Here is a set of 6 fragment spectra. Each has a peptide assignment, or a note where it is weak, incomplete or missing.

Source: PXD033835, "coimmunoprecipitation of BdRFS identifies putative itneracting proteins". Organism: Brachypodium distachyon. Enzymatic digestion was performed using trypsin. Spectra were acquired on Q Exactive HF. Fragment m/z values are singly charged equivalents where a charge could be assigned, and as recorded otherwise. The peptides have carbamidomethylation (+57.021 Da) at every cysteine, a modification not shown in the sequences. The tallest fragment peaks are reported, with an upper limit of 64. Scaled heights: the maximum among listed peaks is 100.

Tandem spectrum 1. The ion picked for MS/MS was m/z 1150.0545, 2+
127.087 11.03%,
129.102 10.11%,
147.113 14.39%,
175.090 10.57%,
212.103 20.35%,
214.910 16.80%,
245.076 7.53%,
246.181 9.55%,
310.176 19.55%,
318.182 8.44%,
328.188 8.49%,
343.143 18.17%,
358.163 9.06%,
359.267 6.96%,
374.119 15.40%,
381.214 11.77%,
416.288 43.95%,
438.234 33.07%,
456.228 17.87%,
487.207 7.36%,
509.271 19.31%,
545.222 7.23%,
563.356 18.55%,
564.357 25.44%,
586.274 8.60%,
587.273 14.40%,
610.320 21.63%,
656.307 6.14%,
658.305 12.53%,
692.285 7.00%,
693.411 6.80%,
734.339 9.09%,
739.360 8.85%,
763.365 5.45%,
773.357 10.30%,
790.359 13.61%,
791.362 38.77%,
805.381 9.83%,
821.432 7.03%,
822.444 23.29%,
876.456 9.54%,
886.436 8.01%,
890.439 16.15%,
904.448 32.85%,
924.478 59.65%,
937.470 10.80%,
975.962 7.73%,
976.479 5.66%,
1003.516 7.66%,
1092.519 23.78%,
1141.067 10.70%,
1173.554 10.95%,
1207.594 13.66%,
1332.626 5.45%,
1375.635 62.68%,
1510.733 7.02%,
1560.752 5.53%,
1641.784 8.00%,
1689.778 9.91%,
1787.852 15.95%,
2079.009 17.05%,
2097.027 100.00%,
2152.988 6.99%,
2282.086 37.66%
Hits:
1) AMPNMLMFRPADGKETAGAYK [99%]
Modifications: none; Intensity explained: 50%
Fragment annotation:
127.087 11.03% <unknown>,
129.102 10.11% <y1-H2O>,
147.113 14.39% <y1>,
175.090 10.57% <a2>,
212.103 20.35% <int(PN)>,
214.910 16.80% <unknown>,
245.076 7.53% <unknown>,
246.181 9.55% <unknown>,
310.176 19.55% <y2>,
318.182 8.44% <unknown>,
328.188 8.49% <unknown>,
343.143 18.17% <int(MPN)>,
358.163 9.06% <unknown>,
359.267 6.96% <unknown>,
374.119 15.40% <unknown>,
381.214 11.77% <y3>,
416.288 43.95% <unknown>,
438.234 33.07% <y4>,
456.228 17.87% <int(PNML)>,
487.207 7.36% <unknown>,
509.271 19.31% <y5>,
545.222 7.23% <b5>,
563.356 18.55% <unknown>,
564.357 25.44% <unknown>,
586.274 8.60% <unknown>,
587.273 14.40% <unknown>,
610.320 21.63% <y6>,
656.307 6.14% <unknown>,
658.305 12.53% <b6>,
692.285 7.00% <unknown>,
693.411 6.80% <unknown>,
734.339 9.09% <int(PNMLMF)>,
739.360 8.85% <y7>,
763.365 5.45% <unknown>,
773.357 10.30% <unknown>,
790.359 13.61% <unknown>,
791.362 38.77% <unknown>,
805.381 9.83% <unknown>,
821.432 7.03% <unknown>,
822.444 23.29% <unknown>,
876.456 9.54% <unknown>,
886.436 8.01% <unknown>,
890.439 16.15% <unknown>,
904.448 32.85% <unknown>,
924.478 59.65% <y9>,
937.470 10.80% <unknown>,
975.962 7.73% <unknown>,
976.479 5.66% <unknown>,
1003.516 7.66% <unknown>,
1092.519 23.78% <b9>,
1141.067 10.70% <unknown>,
1173.554 10.95% <unknown>,
1207.594 13.66% <y12>,
1332.626 5.45% <unknown>,
1375.635 62.68% <b12>,
1510.733 7.02% <unknown>,
1560.752 5.53% <b14>,
1641.784 8.00% <unknown>,
1689.778 9.91% <b15>,
1787.852 15.95% <unknown>,
2079.009 17.05% <y19-H2O>,
2097.027 100.00% <y19>,
2152.988 6.99% <b20>,
2282.086 37.66% <unknown>

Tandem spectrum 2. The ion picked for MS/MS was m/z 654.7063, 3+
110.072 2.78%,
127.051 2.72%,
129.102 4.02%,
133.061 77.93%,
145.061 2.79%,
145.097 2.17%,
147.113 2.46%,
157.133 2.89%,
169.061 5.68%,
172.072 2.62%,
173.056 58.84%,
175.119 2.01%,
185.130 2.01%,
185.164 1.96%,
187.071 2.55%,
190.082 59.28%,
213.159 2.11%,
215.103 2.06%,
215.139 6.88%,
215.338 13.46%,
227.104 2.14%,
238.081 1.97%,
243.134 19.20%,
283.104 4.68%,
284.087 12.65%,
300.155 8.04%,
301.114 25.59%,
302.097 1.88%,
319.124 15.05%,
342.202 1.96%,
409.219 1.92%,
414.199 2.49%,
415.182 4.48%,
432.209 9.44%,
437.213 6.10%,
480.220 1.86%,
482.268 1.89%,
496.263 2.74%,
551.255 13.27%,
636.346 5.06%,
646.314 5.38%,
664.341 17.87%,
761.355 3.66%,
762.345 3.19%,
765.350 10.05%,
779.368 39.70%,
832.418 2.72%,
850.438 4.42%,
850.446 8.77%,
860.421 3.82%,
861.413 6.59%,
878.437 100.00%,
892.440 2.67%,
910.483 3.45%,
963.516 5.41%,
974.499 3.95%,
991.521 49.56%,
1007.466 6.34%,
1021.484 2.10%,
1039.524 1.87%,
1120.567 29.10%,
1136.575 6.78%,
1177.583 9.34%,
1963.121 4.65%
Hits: unidentified

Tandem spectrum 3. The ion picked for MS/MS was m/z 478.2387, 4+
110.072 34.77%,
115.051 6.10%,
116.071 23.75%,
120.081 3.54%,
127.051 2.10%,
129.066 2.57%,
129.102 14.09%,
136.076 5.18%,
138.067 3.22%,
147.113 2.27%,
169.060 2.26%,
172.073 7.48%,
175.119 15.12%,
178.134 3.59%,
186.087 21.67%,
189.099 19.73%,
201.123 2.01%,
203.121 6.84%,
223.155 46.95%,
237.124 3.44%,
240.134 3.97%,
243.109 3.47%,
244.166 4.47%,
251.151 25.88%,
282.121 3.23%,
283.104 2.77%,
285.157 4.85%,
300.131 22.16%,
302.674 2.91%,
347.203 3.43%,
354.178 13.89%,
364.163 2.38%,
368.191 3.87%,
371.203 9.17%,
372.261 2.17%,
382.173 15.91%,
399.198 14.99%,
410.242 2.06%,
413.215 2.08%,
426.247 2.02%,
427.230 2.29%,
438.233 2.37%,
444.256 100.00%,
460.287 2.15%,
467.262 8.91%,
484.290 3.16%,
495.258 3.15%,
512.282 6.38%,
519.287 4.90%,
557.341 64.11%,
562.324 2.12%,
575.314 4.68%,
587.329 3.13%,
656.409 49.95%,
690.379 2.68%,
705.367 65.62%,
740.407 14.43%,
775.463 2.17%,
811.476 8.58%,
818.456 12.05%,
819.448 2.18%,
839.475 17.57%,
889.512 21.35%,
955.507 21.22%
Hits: unknown

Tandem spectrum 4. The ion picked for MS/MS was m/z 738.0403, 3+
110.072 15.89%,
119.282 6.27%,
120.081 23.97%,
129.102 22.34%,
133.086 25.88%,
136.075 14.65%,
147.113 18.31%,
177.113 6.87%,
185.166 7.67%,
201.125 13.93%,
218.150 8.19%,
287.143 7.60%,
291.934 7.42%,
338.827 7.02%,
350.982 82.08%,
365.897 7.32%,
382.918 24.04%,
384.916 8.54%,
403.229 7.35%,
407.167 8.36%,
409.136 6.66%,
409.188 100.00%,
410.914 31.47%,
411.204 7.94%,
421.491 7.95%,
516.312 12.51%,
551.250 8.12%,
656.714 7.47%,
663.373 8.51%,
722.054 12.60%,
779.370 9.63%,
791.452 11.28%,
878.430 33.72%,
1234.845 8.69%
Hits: unidentified

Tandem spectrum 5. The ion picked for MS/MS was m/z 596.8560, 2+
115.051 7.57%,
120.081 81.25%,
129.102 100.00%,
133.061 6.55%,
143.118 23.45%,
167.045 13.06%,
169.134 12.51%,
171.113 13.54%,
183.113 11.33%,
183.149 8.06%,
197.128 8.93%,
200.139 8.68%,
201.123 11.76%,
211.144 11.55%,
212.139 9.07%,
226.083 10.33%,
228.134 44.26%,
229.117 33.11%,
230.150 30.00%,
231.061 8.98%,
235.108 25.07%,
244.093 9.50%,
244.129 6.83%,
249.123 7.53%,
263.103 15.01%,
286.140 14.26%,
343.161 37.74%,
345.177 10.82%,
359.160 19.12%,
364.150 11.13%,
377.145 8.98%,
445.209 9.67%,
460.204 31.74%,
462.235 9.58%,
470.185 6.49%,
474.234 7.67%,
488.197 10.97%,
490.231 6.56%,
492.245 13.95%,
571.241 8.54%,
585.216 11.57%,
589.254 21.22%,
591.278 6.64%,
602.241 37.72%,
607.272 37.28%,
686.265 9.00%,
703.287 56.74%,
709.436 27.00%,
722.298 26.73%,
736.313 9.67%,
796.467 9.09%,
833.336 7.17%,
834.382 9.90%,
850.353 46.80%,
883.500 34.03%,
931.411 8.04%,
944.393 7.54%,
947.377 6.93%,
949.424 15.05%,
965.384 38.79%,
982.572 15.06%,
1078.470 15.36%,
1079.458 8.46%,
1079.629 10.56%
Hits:
1) LPVSSPPQVLR [85%]
2) something else [15%]
Modifications: none; Intensity explained: 10%
Fragment annotation:
115.051 7.57% <unknown>,
120.081 81.25% <unknown>,
129.102 100.00% <unknown>,
133.061 6.55% <unknown>,
143.118 23.45% <unknown>,
167.045 13.06% <unknown>,
169.134 12.51% <unknown>,
171.113 13.54% <unknown>,
183.113 11.33% <unknown>,
183.149 8.06% <a2>,
197.128 8.93% <unknown>,
200.139 8.68% <unknown>,
201.123 11.76% <unknown>,
211.144 11.55% <b2>,
212.139 9.07% <unknown>,
226.083 10.33% <unknown>,
228.134 44.26% <unknown>,
229.117 33.11% <unknown>,
230.150 30.00% <unknown>,
231.061 8.98% <unknown>,
235.108 25.07% <unknown>,
244.093 9.50% <unknown>,
244.129 6.83% <unknown>,
249.123 7.53% <unknown>,
263.103 15.01% <unknown>,
286.140 14.26% <unknown>,
343.161 37.74% <unknown>,
345.177 10.82% <unknown>,
359.160 19.12% <unknown>,
364.150 11.13% <unknown>,
377.145 8.98% <unknown>,
445.209 9.67% <unknown>,
460.204 31.74% <unknown>,
462.235 9.58% <unknown>,
470.185 6.49% <unknown>,
474.234 7.67% <unknown>,
488.197 10.97% <unknown>,
490.231 6.56% <unknown>,
492.245 13.95% <unknown>,
571.241 8.54% <unknown>,
585.216 11.57% <unknown>,
589.254 21.22% <unknown>,
591.278 6.64% <unknown>,
602.241 37.72% <unknown>,
607.272 37.28% <unknown>,
686.265 9.00% <unknown>,
703.287 56.74% <unknown>,
709.436 27.00% <y6>,
722.298 26.73% <unknown>,
736.313 9.67% <unknown>,
796.467 9.09% <y7>,
833.336 7.17% <unknown>,
834.382 9.90% <unknown>,
850.353 46.80% <unknown>,
883.500 34.03% <y8>,
931.411 8.04% <unknown>,
944.393 7.54% <unknown>,
947.377 6.93% <unknown>,
949.424 15.05% <unknown>,
965.384 38.79% <unknown>,
982.572 15.06% <y9>,
1078.470 15.36% <unknown>,
1079.458 8.46% <unknown>,
1079.629 10.56% <y10>

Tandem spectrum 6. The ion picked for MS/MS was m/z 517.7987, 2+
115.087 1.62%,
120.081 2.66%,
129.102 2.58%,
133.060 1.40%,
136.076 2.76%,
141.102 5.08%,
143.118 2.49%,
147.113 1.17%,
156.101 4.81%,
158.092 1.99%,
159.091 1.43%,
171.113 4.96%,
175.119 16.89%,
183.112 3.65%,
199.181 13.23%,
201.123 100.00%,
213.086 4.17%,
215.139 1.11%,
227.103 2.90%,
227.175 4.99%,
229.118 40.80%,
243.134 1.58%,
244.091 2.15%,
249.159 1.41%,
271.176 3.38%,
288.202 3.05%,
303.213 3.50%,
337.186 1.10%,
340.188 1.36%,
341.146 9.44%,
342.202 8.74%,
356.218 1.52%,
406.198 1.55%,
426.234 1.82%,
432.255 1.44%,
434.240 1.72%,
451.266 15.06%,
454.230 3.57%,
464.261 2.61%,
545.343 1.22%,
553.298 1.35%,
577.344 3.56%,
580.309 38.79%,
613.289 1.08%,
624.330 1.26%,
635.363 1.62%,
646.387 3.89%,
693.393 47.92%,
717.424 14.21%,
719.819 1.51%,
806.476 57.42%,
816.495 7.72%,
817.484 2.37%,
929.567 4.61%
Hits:
1) DILLEYIR [98%]
Modifications: none; Intensity explained: 76%
Fragment annotation:
115.087 1.62% <unknown>,
120.081 2.66% <unknown>,
129.102 2.58% <unknown>,
133.060 1.40% <unknown>,
136.076 2.76% <immonium Y>,
141.102 5.08% <unknown>,
143.118 2.49% <unknown>,
147.113 1.17% <unknown>,
156.101 4.81% <unknown>,
158.092 1.99% <y1-NH3>,
159.091 1.43% <unknown>,
171.113 4.96% <unknown>,
175.119 16.89% <y1>,
183.112 3.65% <unknown>,
199.181 13.23% <int(IL-CO)>,
201.123 100.00% <a2>,
213.086 4.17% <unknown>,
215.139 1.11% <int(LE-CO)>,
227.103 2.90% <unknown>,
227.175 4.99% <int(IL)>,
229.118 40.80% <b2>,
243.134 1.58% <int(LE)>,
244.091 2.15% <unknown>,
249.159 1.41% <unknown>,
271.176 3.38% <y2-NH3>,
288.202 3.05% <y2>,
303.213 3.50% <unknown>,
337.186 1.10% <unknown>,
340.188 1.36% <unknown>,
341.146 9.44% <unknown>,
342.202 8.74% <b3>,
356.218 1.52% <int(LLE)>,
406.198 1.55% <int(LEY)>,
426.234 1.82% <unknown>,
432.255 1.44% <unknown>,
434.240 1.72% <y3-NH3>,
451.266 15.06% <y3>,
454.230 3.57% <unknown>,
464.261 2.61% <unknown>,
545.343 1.22% <unknown>,
553.298 1.35% <unknown>,
577.344 3.56% <unknown>,
580.309 38.79% <y4>,
613.289 1.08% <unknown>,
624.330 1.26% <unknown>,
635.363 1.62% <unknown>,
646.387 3.89% <unknown>,
693.393 47.92% <y5>,
717.424 14.21% <unknown>,
719.819 1.51% <unknown>,
806.476 57.42% <y6>,
816.495 7.72% <unknown>,
817.484 2.37% <unknown>,
929.567 4.61% <unknown>